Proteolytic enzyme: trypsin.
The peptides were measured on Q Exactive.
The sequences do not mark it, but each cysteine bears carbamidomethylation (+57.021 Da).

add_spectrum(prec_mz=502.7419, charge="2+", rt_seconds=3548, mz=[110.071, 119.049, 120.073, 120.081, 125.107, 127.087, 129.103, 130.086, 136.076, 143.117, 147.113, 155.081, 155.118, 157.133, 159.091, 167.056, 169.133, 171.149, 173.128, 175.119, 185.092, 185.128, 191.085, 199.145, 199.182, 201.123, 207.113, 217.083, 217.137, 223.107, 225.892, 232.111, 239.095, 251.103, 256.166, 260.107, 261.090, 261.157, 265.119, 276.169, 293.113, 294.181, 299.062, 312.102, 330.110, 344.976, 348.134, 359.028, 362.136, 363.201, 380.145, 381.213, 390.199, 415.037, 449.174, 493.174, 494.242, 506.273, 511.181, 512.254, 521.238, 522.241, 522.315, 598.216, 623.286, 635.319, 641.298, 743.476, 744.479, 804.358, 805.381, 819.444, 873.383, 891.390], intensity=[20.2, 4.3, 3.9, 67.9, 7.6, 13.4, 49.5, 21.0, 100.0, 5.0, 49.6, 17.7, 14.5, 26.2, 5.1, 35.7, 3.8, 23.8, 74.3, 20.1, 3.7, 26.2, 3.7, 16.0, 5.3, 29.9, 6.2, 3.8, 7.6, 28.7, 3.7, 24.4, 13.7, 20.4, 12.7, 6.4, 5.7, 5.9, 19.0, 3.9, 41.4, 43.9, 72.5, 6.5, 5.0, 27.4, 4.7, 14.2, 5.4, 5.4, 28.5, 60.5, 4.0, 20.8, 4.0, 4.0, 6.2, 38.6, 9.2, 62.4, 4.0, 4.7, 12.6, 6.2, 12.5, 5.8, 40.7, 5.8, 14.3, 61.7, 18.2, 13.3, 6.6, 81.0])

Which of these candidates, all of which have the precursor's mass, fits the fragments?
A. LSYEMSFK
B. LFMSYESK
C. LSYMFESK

A, LSYEMSFK. The b and y ion matches total 8 for A, 3 for B and 5 for C.

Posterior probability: 0.99
Annotation: y1 147.113; y2 294.181; y3 381.213; y4 512.254; y5 641.298; y6 804.358; y7 891.390; b2 201.123; y1-H2O 129.103; y1-NH3 130.086; y2-H2O 276.169; y3-H2O 363.201; y4-H2O 494.242; y5-H2O 623.286; y7-H2O 873.383; a2 173.128; internal SY-CO 223.107; internal SY 251.103; internal EM 261.090; internal YE-CO 265.119; internal YE 293.113; internal SYE-H2O 362.136; internal SYE 380.145; internal SYEM 511.181; Imm-F 120.081; Imm-Y 136.076